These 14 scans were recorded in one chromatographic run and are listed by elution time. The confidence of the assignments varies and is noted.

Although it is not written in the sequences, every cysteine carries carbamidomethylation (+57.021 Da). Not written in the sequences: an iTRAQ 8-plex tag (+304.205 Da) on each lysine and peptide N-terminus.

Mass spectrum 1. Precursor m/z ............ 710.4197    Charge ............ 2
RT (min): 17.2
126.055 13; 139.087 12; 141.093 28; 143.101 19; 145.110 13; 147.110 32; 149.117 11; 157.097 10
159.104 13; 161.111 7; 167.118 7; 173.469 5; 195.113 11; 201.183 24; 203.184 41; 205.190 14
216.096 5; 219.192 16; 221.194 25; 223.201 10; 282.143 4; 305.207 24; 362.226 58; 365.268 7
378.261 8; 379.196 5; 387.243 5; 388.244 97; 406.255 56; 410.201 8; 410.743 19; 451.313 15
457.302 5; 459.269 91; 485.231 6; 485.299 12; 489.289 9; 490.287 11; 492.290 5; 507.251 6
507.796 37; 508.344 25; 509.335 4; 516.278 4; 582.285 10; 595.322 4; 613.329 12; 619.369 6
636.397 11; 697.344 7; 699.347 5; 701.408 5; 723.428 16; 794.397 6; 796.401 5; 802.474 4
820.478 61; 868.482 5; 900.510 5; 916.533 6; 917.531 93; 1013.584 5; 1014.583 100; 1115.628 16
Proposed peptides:
* TPPPSQGK (99%)
Error: -6.6 ppm | Explained intensity: 48% | Order not fixed by the main ion series: Q6-G7
Fragment ions: 451.313 (y1) | 636.397 (y3) | 723.428 (y4) | 820.478 (y5) | 410.743 (y5 2+) | 917.531 (y6) | 459.269 (y6 2+) | 1014.583 (y7) | 507.796 (y7 2+) | 406.255 (b1) | 619.369 (y3-NH3) | 802.474 (y5-H2O) | 900.510 (y6-NH3) | 485.299 (b2-H2O) | 378.261 (a1) | 167.118 (int PP-CO) | 195.113 (int PP) | 216.096 (int SQ) | 282.143 (int PPS) | 379.196 (int PPPS) | 410.201 (int PPSQ) | 507.251 (int PPPSQ)

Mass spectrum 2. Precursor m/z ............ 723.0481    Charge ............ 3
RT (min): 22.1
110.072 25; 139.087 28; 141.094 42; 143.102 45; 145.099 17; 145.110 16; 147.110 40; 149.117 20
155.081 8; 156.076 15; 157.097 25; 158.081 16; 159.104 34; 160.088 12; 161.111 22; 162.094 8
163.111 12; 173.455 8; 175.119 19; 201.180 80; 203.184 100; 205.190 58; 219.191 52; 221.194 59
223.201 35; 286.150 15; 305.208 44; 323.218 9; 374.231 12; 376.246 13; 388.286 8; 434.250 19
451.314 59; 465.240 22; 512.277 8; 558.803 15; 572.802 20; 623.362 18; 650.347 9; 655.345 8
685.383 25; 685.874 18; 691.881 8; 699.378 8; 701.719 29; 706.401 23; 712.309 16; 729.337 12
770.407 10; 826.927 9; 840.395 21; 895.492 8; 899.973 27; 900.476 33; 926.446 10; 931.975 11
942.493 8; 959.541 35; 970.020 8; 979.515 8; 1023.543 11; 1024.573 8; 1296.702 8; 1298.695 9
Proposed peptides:
* CSCKPGVM[+15.9949]GDK (90%)
Error: -6.4 ppm | Explained intensity: 19% | Order not fixed by the main ion series: S2-C3, P5-G6, G9-D10
Fragment ions: 451.314 (y1) | 623.362 (y3) | 770.407 (y4) | 1023.543 (y7) | 512.277 (y7 2+) | 465.240 (b1) | 712.309 (b3) | 572.802 (b4 2+) | 1298.695 (b6) | 699.378 (b7 2+) | 706.401 (y4-CH4SO) | 959.541 (y7-CH4SO) | 701.719 (precursor-CH4SO 3+)

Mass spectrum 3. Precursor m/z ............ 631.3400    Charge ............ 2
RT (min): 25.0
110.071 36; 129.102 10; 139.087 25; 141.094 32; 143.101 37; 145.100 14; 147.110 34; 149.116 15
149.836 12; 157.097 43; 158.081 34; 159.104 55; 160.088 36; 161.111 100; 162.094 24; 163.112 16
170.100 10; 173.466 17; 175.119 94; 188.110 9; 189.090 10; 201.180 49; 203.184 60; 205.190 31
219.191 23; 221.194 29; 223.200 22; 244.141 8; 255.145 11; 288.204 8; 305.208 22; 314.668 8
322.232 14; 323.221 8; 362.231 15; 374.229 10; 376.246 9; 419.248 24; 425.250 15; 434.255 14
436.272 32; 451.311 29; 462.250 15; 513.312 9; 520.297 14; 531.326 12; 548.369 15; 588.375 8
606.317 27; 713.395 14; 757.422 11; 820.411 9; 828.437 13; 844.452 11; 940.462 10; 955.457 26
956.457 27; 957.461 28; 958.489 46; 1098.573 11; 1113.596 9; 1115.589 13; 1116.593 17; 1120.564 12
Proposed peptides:
* EDAEAPGIR (90%)
Error: +3.0 ppm | Explained intensity: 14% | Protein: Hepatoma-derived growth factor (HDGF, A0A0B8RSU5) | Location: 229-237 | Order not fixed by the main ion series: A3-E4, A5-G7
Fragment ions: 175.119 (y1) | 288.204 (y2) | 513.312 (y5) | 713.395 (y7) | 434.255 (b1) | 425.250 (y4-NH3) | 956.457 (b7-H2O) | 957.461 (b7-H2O isotope)

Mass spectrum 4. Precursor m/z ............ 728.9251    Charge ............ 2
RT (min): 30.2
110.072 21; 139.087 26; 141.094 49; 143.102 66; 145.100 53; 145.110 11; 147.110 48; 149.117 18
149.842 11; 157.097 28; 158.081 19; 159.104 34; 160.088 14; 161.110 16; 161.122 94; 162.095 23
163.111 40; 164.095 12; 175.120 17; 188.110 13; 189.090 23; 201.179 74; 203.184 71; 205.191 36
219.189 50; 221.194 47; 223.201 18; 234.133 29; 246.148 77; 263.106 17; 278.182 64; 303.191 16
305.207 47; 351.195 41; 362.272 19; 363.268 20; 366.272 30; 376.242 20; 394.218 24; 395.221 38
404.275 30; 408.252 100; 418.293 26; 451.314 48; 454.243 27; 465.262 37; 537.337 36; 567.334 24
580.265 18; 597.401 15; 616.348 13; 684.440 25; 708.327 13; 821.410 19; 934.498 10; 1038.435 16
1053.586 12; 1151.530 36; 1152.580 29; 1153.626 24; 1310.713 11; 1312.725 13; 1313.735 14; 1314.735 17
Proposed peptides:
* VYGPGVEK (80%)
Fragment ions: 451.314 (y1) | 1053.586 (y7) | 404.275 (b1) | 567.334 (b2) | 408.252 (y5-H2O 2+)

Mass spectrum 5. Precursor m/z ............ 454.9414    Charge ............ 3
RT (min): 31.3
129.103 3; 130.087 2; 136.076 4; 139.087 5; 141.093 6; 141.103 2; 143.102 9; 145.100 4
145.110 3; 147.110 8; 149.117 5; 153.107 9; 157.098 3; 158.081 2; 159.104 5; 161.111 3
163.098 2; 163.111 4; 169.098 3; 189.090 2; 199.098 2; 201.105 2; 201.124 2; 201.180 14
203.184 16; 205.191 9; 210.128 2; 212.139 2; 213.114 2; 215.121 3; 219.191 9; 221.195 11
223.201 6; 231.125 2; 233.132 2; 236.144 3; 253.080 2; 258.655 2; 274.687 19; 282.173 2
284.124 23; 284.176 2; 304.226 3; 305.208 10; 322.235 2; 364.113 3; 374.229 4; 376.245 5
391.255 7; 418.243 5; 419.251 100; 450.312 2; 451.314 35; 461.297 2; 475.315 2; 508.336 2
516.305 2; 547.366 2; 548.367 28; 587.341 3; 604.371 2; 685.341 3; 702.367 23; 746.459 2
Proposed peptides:
* NPADLPK (99%)
Error: -7.7 ppm | Explained intensity: 55% | Order not fixed by the main ion series: none
Fragment ions: 451.314 (y1) | 548.367 (y2) | 274.687 (y2 2+) | 419.251 (b1) | 516.305 (b2) | 587.341 (b3) | 702.367 (b4) | 685.341 (b4-NH3) | 391.255 (a1) | 169.098 (int PA) | 284.124 (int PAD) | 305.208 (intact tag)

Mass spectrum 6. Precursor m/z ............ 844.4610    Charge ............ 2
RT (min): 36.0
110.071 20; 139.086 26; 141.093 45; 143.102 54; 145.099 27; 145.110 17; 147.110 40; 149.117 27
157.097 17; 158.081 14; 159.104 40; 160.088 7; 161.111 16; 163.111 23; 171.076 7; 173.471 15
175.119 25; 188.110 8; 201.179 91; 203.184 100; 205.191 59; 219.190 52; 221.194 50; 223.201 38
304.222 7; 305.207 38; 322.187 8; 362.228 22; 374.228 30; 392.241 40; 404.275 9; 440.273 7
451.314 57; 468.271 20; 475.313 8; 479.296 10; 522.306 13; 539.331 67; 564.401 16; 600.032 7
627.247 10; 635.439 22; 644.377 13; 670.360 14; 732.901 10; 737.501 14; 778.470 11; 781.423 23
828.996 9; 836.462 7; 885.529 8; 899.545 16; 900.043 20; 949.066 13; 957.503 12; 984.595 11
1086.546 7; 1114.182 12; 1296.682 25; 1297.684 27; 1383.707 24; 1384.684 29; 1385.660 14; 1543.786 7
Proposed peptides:
* SPIESTTEPPAVR (90%)
Error: -1.2 ppm | Explained intensity: 11% | Protein: SEC24 family member C (SEC24C, A0A0B8S014) | Location: 958-970 | Order not fixed by the main ion series: P2-I3, S5-E8, P9-V12
Fragment ions: 175.119 (y1) | 539.331 (y5) | 957.503 (y9) | 1086.546 (y10) | 1296.682 (y12) | 522.306 (y5-NH3) | 1297.684 (y12 isotope)

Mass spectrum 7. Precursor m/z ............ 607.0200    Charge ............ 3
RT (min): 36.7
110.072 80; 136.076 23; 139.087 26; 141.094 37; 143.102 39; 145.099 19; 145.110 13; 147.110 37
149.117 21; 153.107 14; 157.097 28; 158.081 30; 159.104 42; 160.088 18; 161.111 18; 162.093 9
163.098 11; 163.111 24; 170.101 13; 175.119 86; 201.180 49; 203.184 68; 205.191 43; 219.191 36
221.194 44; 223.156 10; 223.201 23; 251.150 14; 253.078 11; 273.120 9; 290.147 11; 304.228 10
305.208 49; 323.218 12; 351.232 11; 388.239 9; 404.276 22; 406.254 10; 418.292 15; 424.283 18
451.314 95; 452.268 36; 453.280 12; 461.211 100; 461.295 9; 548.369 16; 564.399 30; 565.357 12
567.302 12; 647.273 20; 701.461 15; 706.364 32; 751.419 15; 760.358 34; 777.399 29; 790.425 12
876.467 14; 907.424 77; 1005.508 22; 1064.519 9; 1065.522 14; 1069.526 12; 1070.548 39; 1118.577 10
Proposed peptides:
* TANDAVELHIK (99%)
Error: -4.3 ppm | Explained intensity: 19% | Order not fixed by the main ion series: A2-D4
Fragment ions: 451.314 (y1) | 564.399 (y2) | 701.461 (y3) | 351.232 (y3 2+) | 406.254 (b1) | 706.364 (b4) | 777.399 (b5) | 876.467 (b6) | 1005.508 (b7) | 110.072 (imm H)

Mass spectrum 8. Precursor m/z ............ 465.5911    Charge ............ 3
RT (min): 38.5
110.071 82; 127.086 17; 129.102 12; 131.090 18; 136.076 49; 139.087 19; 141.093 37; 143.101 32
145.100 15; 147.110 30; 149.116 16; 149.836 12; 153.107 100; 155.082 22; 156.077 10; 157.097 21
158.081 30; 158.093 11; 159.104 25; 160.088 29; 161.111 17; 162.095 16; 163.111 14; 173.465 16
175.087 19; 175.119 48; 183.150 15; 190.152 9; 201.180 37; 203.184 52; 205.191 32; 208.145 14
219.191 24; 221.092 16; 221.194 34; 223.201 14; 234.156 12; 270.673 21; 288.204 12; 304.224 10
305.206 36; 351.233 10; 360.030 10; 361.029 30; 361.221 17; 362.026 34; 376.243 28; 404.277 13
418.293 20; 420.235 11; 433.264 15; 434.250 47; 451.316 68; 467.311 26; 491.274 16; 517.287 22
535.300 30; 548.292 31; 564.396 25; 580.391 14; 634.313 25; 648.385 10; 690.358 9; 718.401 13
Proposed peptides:
* ETIIGTDVSR (90%)
Error: -14.7 ppm | Explained intensity: 13% | Order not fixed by the main ion series: G5-D7, V8-S9
Fragment ions: 175.119 (y1) | 361.221 (y3) | 634.313 (y6) | 434.250 (b1) | 535.300 (b2) | 648.385 (b3) | 158.093 (y1-NH3) | 517.287 (b2-H2O)

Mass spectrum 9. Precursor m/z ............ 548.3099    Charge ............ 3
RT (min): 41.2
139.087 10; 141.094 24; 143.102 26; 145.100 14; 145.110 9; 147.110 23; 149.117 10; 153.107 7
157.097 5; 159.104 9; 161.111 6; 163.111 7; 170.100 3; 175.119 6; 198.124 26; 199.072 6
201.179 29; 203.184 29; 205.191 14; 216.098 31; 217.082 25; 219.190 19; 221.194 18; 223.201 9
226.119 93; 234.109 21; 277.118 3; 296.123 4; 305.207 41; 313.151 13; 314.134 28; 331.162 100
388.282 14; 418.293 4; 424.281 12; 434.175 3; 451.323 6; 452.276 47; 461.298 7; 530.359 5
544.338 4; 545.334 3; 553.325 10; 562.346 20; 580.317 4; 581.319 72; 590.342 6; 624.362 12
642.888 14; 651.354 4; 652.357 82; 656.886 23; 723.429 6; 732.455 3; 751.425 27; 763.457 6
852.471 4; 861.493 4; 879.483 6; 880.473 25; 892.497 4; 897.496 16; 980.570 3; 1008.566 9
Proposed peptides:
* FEAVEKPQS (99%)
Error: -6.6 ppm | Explained intensity: 62% | Protein: ATP synthase peripheral stalk subunit F6, mitochondrial (ATP5PF, P13618) | Location: 68-76 | Order not fixed by the main ion series: Q8-S9
Fragment ions: 234.109 (y2) | 331.162 (y3) | 763.457 (y4) | 892.497 (y5) | 452.276 (b1) | 581.319 (b2) | 652.357 (b3) | 751.425 (b4) | 880.473 (b5) | 656.886 (b6 2+) | 216.098 (y2-H2O) | 217.082 (y2-NH3) | 313.151 (y3-H2O) | 314.134 (y3-NH3) | 424.281 (a1) | 553.325 (a2) | 624.362 (a3) | 723.429 (a4) | 852.471 (a5) | 198.124 (int PQ-CO) | 226.119 (int PQ) | 530.359 (int KP) | 544.338 (int EK-H2O) | 562.346 (int EK) | 732.455 (int AVEK)

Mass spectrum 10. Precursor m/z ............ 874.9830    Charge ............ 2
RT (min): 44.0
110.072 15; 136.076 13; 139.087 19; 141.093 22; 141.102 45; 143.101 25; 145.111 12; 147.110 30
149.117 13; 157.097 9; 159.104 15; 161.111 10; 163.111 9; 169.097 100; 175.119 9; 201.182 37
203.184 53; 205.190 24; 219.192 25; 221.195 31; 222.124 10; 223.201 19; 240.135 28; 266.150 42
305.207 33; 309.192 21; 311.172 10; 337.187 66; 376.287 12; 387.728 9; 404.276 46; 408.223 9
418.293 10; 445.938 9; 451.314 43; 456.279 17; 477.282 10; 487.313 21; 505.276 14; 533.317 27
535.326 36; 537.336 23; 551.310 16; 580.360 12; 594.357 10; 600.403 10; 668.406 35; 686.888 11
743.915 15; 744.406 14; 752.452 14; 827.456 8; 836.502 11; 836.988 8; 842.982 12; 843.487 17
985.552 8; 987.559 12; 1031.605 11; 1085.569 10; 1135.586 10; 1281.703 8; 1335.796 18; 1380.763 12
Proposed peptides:
* VM[+15.9949]IYQDEVK (90%)
Error: -7.2 ppm | Explained intensity: 18% | Order not fixed by the main ion series: Q5-V8
Fragment ions: 451.314 (y1) | 1085.569 (y6) | 404.276 (b1) | 551.310 (b2) | 827.456 (b4) | 487.313 (b2-CH4SO) | 1135.586 (b7-CH4SO) | 376.287 (a1) | 842.982 (precursor-CH4SO 2+) | 136.076 (imm Y) | 305.207 (intact tag) | 843.487 (precursor-CH4SO 2+ isotope)

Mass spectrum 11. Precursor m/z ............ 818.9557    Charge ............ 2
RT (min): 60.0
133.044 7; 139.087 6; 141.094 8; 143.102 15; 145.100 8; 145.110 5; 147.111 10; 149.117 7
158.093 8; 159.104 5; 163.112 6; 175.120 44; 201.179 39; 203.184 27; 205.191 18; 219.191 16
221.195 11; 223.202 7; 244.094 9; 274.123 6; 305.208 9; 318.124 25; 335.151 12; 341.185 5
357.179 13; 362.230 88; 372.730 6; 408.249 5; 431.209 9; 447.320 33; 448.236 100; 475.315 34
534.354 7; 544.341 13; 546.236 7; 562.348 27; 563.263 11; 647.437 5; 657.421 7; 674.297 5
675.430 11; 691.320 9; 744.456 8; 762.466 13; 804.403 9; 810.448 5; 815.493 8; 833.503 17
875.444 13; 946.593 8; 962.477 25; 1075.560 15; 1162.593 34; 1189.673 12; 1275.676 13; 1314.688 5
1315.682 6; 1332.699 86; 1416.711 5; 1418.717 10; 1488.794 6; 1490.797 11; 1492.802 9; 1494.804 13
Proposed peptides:
* GLSLSALQDLCR (99%)
Error: +2.9 ppm | Explained intensity: 65% | Protein: Troponin I, cardiac muscle (TNNI1, A0A8D0PVN4) | Location: 176-187 | Order not fixed by the main ion series: none
Fragment ions: 175.120 (y1) | 335.151 (y2) | 448.236 (y3) | 563.263 (y4) | 691.320 (y5) | 804.403 (y6) | 875.444 (y7) | 962.477 (y8) | 1075.560 (y9) | 1162.593 (y10) | 1275.676 (y11) | 362.230 (b1) | 475.315 (b2) | 562.348 (b3) | 675.430 (b4) | 762.466 (b5) | 833.503 (b6) | 946.593 (b7) | 1189.673 (b9) | 158.093 (y1-NH3) | 318.124 (y2-NH3) | 431.209 (y3-NH3) | 546.236 (y4-NH3) | 674.297 (y5-NH3) | 544.341 (b3-H2O) | 657.421 (b4-H2O) | 744.456 (b5-H2O) | 815.493 (b6-H2O) | 447.320 (a2) | 534.354 (a3) | 647.437 (a4) | 810.448 (precursor-NH3 2+) | 244.094 (int QD) | 274.123 (int LC) | 357.179 (int LQD) | 133.044 (imm C(cam))

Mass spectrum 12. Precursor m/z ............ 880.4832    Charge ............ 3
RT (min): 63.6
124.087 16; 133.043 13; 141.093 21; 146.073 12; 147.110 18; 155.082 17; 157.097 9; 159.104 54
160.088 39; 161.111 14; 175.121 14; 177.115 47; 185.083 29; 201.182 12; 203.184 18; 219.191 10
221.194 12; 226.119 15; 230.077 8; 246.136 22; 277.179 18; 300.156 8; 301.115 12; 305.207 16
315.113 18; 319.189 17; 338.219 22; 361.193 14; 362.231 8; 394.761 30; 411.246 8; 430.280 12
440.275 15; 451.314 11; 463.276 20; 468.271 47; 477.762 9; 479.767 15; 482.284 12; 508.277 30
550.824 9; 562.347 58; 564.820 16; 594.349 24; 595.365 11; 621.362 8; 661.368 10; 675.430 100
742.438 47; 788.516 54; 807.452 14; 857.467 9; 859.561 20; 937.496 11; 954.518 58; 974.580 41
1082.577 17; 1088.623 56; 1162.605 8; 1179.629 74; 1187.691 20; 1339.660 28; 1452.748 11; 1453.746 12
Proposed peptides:
* GTVLLADNVICPGAPDFLAHVR (99%)
Error: +2.6 ppm | Explained intensity: 55% | Order not fixed by the main ion series: G13-A14, H20-V21
Fragment ions: 175.121 (y1) | 411.246 (y3) | 482.284 (y4) | 595.365 (y5) | 742.438 (y6) | 857.467 (y7) | 954.518 (y8) | 477.762 (y8 2+) | 1082.577 (y10) | 1179.629 (y11) | 1339.660 (y12) | 1452.748 (y13) | 362.231 (b1) | 463.276 (b2) | 562.347 (b3) | 675.430 (b4) | 788.516 (b5) | 859.561 (b6) | 974.580 (b7) | 1088.623 (b8) | 1187.691 (b9) | 937.496 (y8-NH3) | 1162.605 (y11-NH3) | 155.082 (int PG) | 226.119 (int PGA) | 230.077 (int DN) | 300.156 (int LAD) | 301.115 (int ADN) | 315.113 (int CPG) | 133.043 (imm C(cam)) | 1453.746 (y13 isotope)

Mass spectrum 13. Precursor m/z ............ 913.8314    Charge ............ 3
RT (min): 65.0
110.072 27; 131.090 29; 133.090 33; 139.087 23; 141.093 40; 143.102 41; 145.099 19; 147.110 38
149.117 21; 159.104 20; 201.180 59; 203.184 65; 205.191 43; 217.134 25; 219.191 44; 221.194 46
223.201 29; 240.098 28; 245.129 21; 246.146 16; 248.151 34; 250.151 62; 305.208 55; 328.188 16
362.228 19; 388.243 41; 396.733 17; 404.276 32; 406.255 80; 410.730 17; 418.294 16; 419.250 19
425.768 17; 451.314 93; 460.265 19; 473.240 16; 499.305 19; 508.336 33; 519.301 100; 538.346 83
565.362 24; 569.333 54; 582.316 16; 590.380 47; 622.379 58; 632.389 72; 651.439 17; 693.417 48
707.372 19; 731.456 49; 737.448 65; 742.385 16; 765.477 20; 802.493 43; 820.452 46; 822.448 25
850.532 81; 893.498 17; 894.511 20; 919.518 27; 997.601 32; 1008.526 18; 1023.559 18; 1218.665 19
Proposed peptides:
* TPM[+15.9949]GIVLDALEQQEENISK (99%)
Error: +3.7 ppm | Explained intensity: 20% | Order not fixed by the main ion series: P2-G4, L7-A9, L10-Q13
Fragment ions: 451.314 (y1) | 538.346 (y2) | 651.439 (y3) | 765.477 (y4) | 894.511 (y5) | 1023.559 (y6) | 406.255 (b1) | 707.372 (b4) | 820.452 (b5) | 919.518 (b6) | 1218.665 (b9) | 1008.526 (y15-NH3 2+)

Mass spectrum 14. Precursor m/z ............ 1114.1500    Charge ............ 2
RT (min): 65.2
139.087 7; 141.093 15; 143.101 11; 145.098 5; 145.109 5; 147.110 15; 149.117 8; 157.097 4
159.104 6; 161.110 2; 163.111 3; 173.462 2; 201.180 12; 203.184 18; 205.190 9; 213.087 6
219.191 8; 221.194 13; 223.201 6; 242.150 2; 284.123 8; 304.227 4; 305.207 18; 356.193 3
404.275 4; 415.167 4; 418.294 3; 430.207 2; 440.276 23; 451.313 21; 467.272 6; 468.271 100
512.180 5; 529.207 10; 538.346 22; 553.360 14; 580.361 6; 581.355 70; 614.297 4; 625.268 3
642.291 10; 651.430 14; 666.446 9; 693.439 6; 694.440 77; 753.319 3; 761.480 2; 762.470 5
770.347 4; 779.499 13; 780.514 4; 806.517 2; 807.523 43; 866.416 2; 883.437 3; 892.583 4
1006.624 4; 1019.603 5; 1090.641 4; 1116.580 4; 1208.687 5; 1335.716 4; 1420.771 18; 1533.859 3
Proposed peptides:
* YILLPDAMNIQLSK (99%)
Error: -2.4 ppm | Explained intensity: 68% | Order not fixed by the main ion series: P5-D6
Fragment ions: 451.313 (y1) | 538.346 (y2) | 651.430 (y3) | 779.499 (y4) | 892.583 (y5) | 1006.624 (y6) | 1208.687 (y8) | 1420.771 (y10) | 1533.859 (y11) | 468.271 (b1) | 581.355 (b2) | 694.440 (b3) | 807.523 (b4) | 1019.603 (b6) | 1090.641 (b7) | 1335.716 (b9) | 761.480 (y4-H2O) | 762.470 (y4-NH3) | 440.276 (a1) | 553.360 (a2) | 666.446 (a3) | 213.087 (int PD) | 242.150 (int IQ) | 284.123 (int PDA) | 356.193 (int NIQ) | 430.207 (int AMNI) | 529.207 (int PDAMN) | 642.291 (int PDAMNI)

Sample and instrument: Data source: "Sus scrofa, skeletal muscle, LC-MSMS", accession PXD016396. Sample species: Sus scrofa domesticus. Sample details: run type: fraction series; strain: Duroc x Landrace x Large White crossbred; material: longissimus dorsi skeletal muscle; multiplexed diets: control (1.31% lysine), lysine deficiency (0.83% lysine), lysine rescue, pooled reference; fraction: 10. Digestion: trypsin. Acquisition details: instrument Orbitrap Fusion, fragmentation HCD.